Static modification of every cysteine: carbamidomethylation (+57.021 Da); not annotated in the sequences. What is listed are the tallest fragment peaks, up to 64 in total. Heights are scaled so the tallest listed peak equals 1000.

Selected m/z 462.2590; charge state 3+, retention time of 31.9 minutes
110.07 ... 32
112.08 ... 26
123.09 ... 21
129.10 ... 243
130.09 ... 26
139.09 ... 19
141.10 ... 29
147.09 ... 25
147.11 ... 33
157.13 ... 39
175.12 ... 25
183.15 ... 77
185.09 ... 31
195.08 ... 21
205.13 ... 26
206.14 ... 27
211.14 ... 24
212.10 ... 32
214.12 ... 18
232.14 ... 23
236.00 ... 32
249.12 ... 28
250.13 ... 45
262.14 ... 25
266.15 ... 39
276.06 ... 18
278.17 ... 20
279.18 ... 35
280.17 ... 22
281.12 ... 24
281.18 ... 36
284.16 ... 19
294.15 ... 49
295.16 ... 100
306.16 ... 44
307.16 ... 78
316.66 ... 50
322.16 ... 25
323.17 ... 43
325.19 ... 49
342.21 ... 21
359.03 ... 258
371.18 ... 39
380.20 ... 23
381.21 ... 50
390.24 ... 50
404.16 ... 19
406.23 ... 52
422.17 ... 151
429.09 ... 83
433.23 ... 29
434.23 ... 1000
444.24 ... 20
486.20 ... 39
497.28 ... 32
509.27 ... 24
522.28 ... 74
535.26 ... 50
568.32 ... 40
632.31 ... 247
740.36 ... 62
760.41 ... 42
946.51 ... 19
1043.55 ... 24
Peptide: KVNPSVKPICDK
ID confidence: 0.99
Modifications: only the fixed ones | Precursor error: +0.5 ppm | Intensity explained: 31% | Taxon: Mycobacterium tuberculosis | Neutral mass: 1383.755 Da | Stretches of unproven order: K1-N3, S5-V6
Explained peaks: [(129.10, "y1-H2O"), (130.09, "y1-NH3"), (147.11, "y1"), (211.14, "b2-NH3"), (262.14, "y2"), (266.15, "internal-PSV-H2O"), (284.16, "internal-PSV"), (316.66, "y5(2+)"), (325.19, "b3-NH3"), (342.21, "b3"), (371.18, "internal-PIC"), (404.16, "y3-H2O"), (422.17, "y3"), (486.20, "internal-PICD"), (509.27, "b5-NH3"), (522.28, "y9(2+)"), (535.26, "y4"), (632.31, "y5"), (760.41, "y6"), (946.51, "y8"), (1043.55, "y9")]

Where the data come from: The sample was obtained from Mycobacterium tuberculosis H37Rv. The protein sample was treated with trypsin for digestion. Which instrument? Orbitrap Eclipse.